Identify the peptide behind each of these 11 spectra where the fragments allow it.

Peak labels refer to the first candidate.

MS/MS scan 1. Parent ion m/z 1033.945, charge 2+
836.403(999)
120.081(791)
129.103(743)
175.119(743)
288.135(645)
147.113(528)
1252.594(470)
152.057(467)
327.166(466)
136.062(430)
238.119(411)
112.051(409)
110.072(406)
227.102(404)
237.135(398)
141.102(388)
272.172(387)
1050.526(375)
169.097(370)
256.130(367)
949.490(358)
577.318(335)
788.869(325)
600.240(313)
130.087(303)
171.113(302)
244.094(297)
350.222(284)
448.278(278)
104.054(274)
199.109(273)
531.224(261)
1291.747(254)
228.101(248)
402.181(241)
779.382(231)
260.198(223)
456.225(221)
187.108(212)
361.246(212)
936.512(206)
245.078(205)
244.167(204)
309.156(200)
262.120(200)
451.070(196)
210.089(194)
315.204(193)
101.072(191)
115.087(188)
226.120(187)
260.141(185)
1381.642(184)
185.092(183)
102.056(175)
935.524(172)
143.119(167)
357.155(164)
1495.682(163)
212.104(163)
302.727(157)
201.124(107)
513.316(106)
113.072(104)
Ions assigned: 102.056 is immonium E, 120.081 is immonium F, 129.103 is y1-H2O, 130.087 is y1-NH3, 147.113 is y1, 169.097 is b2-H2O, 187.108 is b2, 256.130 is b3-H3PO4, 260.198 is y2, 327.166 is b4-H3PO4, 361.246 is y3, 448.278 is y4, 577.318 is y5, 779.382 is y7, 836.403 is y8, 949.490 is y9, 1050.526 is y10, 1252.594 is y12, 1381.642 is y13, 1495.682 is y14
Peptide call: VSS[+79.9663]AFNESDTLGSDESTLK (moderate); else VS[+79.9663]SAFNESDTLGSDESTLK (very weak)
The site of the modification is ambiguous.
Observed mass: 2065.875 Da

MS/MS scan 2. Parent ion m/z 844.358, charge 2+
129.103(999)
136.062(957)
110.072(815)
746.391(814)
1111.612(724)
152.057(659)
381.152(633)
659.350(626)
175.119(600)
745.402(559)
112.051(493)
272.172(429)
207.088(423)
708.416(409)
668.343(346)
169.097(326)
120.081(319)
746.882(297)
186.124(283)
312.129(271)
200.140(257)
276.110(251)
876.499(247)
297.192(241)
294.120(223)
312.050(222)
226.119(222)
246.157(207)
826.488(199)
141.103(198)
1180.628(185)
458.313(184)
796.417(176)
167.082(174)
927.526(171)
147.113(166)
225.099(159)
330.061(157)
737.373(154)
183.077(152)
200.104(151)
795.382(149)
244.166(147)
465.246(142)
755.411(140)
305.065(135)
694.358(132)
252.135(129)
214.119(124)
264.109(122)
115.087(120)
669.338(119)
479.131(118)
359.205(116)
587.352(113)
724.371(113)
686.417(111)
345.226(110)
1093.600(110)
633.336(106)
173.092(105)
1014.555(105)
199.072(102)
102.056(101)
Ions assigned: 102.056 is immonium E, 110.072 is immonium H, 175.119 is y1, 246.157 is y2, 294.120 is b3-H2O, 312.129 is b3, 345.226 is y3, 381.152 is b4-H3PO4, 458.313 is y4, 479.131 is b4, 587.352 is y5, 686.417 is y6, 795.382 is precursor-H3PO4²⁺, 826.488 is y8-H3PO4, 927.526 is y9-H3PO4, 1014.555 is y10-H3PO4, 1111.612 is y11-H3PO4
Peptide call: SSHS[+79.9663]PSTAS[+79.9663]VELVAR (strong)
Elemental formula: C63H108N20O30P2
Share of listed intensity explained: 27%
Observed mass: 1686.701 Da

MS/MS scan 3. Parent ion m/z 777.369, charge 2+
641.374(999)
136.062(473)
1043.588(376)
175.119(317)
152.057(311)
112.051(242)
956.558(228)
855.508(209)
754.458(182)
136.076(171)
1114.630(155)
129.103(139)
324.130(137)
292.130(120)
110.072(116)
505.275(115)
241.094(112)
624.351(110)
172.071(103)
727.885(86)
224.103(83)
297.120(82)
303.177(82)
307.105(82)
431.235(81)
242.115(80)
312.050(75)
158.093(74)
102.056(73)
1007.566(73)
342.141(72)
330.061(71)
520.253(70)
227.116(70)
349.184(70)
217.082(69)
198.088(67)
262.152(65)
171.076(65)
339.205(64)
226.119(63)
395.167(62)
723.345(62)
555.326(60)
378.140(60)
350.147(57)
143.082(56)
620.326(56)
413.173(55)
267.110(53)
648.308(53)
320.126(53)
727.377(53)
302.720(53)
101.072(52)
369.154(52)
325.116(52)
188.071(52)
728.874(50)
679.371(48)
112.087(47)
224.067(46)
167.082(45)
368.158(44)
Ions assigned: 101.072 is immonium Q, 112.087 is immonium R-NH3, 158.093 is y1-NH3, 172.071 is b2, 175.119 is y1, 241.094 is b3-H3PO4, 303.177 is y2, 339.205 is int(PIQ), 342.141 is b4-H3PO4, 413.173 is b5-H3PO4, 431.235 is y3, 624.351 is y5-NH3, 641.374 is y5, 754.458 is y6, 855.508 is y7, 956.558 is y8, 1043.588 is y9, 1114.630 is y10
Peptide call: GNS[+79.9663]TASTTLPIQQR (moderate); else GNST[+79.9663]ASTTLPIQQR (very weak)
The site of the modification is ambiguous.
Observed mass: 1552.723 Da

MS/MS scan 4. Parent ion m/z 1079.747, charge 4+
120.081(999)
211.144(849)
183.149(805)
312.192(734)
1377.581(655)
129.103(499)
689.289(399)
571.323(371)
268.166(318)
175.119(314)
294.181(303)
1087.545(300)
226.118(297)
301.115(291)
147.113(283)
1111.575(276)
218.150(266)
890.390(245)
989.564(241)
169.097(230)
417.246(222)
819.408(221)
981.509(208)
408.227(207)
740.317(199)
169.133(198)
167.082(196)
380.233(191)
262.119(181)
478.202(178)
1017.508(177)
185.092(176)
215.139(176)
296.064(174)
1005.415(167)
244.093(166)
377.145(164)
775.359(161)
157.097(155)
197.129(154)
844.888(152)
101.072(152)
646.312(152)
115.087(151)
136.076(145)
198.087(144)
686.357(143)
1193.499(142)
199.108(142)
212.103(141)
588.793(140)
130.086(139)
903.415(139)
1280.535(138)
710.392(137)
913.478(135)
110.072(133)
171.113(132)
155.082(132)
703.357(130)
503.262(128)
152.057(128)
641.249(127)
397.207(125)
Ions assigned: no assignments
Peptide call: no confident match
Observed mass: 4314.959 Da

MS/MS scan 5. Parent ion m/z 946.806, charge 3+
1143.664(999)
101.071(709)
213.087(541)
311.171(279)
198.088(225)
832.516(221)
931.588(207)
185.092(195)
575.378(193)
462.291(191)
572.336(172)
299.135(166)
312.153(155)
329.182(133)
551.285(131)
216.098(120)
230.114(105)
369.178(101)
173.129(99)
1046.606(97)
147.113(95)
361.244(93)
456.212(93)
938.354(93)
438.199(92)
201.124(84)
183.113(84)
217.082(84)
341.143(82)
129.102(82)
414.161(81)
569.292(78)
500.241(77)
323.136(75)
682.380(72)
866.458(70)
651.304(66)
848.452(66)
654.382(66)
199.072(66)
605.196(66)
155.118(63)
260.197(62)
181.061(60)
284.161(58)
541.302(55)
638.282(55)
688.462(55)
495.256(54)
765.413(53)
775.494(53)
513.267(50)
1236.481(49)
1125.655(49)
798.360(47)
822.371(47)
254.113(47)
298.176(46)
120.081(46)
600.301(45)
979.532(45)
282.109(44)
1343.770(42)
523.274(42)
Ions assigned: 101.071 is immonium Q, 129.102 is y1-H2O, 147.113 is y1, 173.129 is a2, 183.113 is b2-H2O, 185.092 is int(PS), 198.088 is int(SQ-H2O), 199.072 is int(DT-H2O), 201.124 is b2, 213.087 is int(PD), 216.098 is int(SQ), 217.082 is int(DT), 230.114 is int(TQ), 260.197 is y2, 298.176 is int(SIP), 311.171 is b3-H2O, 312.153 is b3-NH3, 329.182 is b3, 361.244 is y3, 369.178 is int(PDVG), 456.212 is int(PDVGS), 462.291 is y4, 495.256 is b5-H2O, 500.241 is int(PSSLD), 513.267 is b5, 569.292 is int(PDVGSI), 572.336 is y11²⁺, 575.378 is y5, 600.301 is b6, 688.462 is y6, 775.494 is y7, 832.516 is y8, 931.588 is y9, 979.532 is y19-NH3²⁺, 1046.606 is y10, 1125.655 is y11-H2O, 1143.664 is y11, 1343.770 is y13
Peptide call: LSQPSSS[+79.9663]PSSLDTQSIPDVGSILTTLK (weak); else LSQPSSSPS[+79.9663]SLDTQSIPDVGSILTTLK (very weak); else LSQPSSSPSS[+79.9663]LDTQSIPDVGSILTTLK (very weak); else LSQPSSSPSSLDT[+79.9663]QSIPDVGSILTTLK (very weak)
The site of the modification is ambiguous.
Observed mass: 2837.396 Da

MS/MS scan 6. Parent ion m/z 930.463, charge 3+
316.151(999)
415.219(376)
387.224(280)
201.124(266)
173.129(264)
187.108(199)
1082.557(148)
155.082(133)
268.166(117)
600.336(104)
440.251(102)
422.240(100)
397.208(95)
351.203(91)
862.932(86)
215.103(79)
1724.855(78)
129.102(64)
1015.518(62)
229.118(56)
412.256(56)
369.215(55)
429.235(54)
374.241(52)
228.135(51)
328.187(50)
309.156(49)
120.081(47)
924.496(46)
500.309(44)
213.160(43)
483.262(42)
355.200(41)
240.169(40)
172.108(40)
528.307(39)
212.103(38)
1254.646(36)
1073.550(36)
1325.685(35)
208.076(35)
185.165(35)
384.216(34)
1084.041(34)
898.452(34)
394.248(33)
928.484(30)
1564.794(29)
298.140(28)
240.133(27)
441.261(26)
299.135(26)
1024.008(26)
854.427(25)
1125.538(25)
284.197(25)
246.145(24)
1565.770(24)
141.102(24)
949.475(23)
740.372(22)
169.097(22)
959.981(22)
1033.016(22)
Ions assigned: 141.102 is int(AP-CO), 155.082 is int(PG), 169.097 is int(AP), 173.129 is a2, 185.165 is int(VI-CO), 187.108 is int(DV-CO), 201.124 is b2, 212.103 is int(PN), 213.160 is int(VI), 215.103 is int(DV), 228.135 is y2-H2O, 229.118 is y2-NH3, 246.145 is y2, 268.166 is int(IPG), 298.140 is b3-H2O, 299.135 is int(PNS), 316.151 is b3, 328.187 is int(LDV), 355.200 is int(PEK), 369.215 is int(PGLT), 374.241 is y3, 387.224 is a4, 397.208 is b4-H2O, 415.219 is b4, 440.251 is int(PGLTA), 441.261 is int(PGLTA) 13C, 483.262 is int(PEKQ), 500.309 is a5, 528.307 is b5, 600.336 is y5, 862.932 is y17-H3PO4²⁺, 898.452 is y18-H3PO4²⁺, 928.484 is y8, 1015.518 is y9, 1082.557 is y22-H3PO4²⁺, 1254.646 is y12-H3PO4, 1325.685 is y13-H3PO4, 1724.855 is y17-H3PO4
Peptide call: SLDVIPGLTAPNSTAGS[+79.9663]ISGRDPEKQV (strong); else SLDVIPGLTAPNS[+79.9663]TAGSISGRDPEKQV (very weak); else SLDVIPGLTAPNST[+79.9663]AGSISGRDPEKQV (very weak)
The site of the modification is ambiguous.
Elemental formula: C115H194N33O45P
Share of listed intensity explained: 80%
Observed mass: 2788.367 Da

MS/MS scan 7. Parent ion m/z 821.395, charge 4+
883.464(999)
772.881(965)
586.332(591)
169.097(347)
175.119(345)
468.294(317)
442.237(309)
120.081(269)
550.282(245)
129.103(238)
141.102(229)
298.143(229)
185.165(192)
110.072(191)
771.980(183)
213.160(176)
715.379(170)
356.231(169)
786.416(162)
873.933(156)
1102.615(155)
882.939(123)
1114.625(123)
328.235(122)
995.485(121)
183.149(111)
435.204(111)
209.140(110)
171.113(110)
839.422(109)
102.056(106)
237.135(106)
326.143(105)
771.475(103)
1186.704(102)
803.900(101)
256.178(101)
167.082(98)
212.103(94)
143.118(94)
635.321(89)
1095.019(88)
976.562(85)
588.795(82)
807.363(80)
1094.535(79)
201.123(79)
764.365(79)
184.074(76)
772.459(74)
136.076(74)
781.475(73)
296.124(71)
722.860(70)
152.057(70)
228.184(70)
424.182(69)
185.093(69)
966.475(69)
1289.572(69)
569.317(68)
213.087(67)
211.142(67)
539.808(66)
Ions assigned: no assignments
Peptide call: unknown
Observed mass: 3281.551 Da

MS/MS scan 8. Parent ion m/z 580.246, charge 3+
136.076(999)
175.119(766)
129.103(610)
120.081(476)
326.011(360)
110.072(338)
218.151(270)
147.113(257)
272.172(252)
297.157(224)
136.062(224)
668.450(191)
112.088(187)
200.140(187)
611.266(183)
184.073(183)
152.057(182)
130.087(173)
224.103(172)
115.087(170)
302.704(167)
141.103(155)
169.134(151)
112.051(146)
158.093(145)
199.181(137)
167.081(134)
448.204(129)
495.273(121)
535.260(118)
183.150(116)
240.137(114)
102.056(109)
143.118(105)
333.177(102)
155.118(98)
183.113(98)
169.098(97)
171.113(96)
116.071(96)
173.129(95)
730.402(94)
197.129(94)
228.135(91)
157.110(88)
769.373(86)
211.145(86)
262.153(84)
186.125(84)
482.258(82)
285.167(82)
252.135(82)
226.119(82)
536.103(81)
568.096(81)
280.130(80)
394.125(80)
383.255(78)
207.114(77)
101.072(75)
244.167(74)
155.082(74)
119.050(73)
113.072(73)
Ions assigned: 102.056 is immonium E, 129.103 is y1-H2O, 130.087 is y1-NH3, 136.076 is immonium Y, 147.113 is y1, 200.140 is a2, 218.151 is y2, 228.135 is b2, 297.157 is b3-H3PO4, 333.177 is y3, 394.125 is int(YDD), 448.204 is y4, 611.266 is y5
Peptide call: NLS[+79.9663]IDEYNVYDDAK (strong); else NLSIDEY[+79.9663]NVYDDAK (very weak)
The site of the modification is ambiguous.
Elemental formula: C72H108N17O31P
Share of listed intensity explained: 32%
Observed mass: 1737.716 Da

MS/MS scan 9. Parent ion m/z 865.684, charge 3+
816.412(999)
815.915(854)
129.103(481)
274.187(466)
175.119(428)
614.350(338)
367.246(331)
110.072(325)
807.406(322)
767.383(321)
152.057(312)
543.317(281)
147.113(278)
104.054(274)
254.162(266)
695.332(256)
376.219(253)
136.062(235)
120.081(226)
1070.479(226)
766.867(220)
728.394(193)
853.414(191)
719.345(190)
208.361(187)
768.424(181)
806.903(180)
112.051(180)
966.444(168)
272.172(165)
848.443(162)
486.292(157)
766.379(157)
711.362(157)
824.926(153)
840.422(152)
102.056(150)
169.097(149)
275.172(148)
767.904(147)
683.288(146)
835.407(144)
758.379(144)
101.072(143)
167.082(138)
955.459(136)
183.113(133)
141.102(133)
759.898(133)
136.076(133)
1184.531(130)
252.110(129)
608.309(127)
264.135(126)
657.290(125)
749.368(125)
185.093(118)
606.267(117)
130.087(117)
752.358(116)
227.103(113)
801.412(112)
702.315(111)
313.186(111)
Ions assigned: 102.056 is immonium E, 104.054 is immonium M, 129.103 is y1-H2O, 130.087 is y1-NH3, 147.113 is y1, 175.119 is b3-H2O²⁺, 254.162 is b2, 275.172 is y3, 367.246 is b3, 376.219 is y4, 608.309 is y6, 657.290 is b12²⁺, 766.379 is y8, 835.407 is y9-H3PO4, 840.422 is b8, 955.459 is b9, 966.444 is y10-H3PO4, 1070.479 is b10, 1184.531 is b11
Peptide call: RPLPSSSDDDNESMMS[+79.9663]ASTMTGAK (weak); else RPLPSSSDDDNES[+79.9663]MMSASTMTGAK (weak)
The site of the modification is ambiguous.
Observed mass: 2594.030 Da

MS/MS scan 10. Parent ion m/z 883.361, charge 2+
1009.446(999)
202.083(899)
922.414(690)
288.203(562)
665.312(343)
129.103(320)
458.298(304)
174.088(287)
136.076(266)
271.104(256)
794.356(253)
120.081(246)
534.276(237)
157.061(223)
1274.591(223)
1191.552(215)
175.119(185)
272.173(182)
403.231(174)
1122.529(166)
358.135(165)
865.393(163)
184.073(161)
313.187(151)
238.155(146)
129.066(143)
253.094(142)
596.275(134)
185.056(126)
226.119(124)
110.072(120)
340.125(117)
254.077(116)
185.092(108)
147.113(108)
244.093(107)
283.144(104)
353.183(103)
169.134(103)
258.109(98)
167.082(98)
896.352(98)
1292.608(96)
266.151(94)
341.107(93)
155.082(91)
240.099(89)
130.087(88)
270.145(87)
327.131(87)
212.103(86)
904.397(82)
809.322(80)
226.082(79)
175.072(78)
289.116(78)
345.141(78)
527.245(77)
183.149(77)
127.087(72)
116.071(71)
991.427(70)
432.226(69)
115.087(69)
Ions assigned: 129.066 is int(GA), 157.061 is int(SS-H2O), 174.088 is a2, 175.072 is int(SS), 184.073 is b2-H2O, 185.056 is b2-NH3, 202.083 is b2, 240.099 is int(GAE-H2O), 258.109 is int(GAE), 271.104 is b3-H2O, 288.203 is y2, 289.116 is b3, 345.141 is int(SGAE), 358.135 is b4-H2O, 403.231 is y3, 534.276 is y4, 596.275 is y11-H3PO4²⁺, 665.312 is y5, 794.356 is y6, 865.393 is y7, 904.397 is y8-H2O, 922.414 is y8, 991.427 is y9-H2O, 1009.446 is y9, 1122.529 is y10, 1191.552 is y11-H3PO4, 1292.608 is y12-H3PO4
Peptide call: NSSSTS[+79.9663]LSGAEMMDRL (strong)
Elemental formula: C65H113N20O31PS2
Share of listed intensity explained: 59%
Observed mass: 1764.707 Da

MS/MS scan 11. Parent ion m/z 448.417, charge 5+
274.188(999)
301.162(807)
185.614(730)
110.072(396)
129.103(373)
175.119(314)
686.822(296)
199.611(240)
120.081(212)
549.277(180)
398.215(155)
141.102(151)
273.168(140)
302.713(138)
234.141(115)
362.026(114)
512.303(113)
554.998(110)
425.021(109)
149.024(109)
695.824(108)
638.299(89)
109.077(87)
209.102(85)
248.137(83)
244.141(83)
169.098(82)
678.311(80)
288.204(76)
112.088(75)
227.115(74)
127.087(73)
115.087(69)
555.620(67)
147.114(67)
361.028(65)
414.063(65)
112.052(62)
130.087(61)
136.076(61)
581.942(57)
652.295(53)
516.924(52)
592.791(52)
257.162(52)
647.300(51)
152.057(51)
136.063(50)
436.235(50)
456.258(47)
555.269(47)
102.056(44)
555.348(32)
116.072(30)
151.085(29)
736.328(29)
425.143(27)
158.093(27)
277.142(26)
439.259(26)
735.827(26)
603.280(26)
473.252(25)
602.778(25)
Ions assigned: no assignments
Peptide call: no confident match
Observed mass: 2237.049 Da

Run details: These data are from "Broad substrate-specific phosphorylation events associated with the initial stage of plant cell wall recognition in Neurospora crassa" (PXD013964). This sample is of Neurospora crassa origin. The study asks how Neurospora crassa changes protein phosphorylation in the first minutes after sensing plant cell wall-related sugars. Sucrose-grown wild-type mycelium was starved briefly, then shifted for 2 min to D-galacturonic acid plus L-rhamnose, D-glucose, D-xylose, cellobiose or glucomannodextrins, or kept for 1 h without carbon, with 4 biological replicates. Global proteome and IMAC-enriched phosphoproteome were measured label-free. Instrument of acquisition: Q Exactive.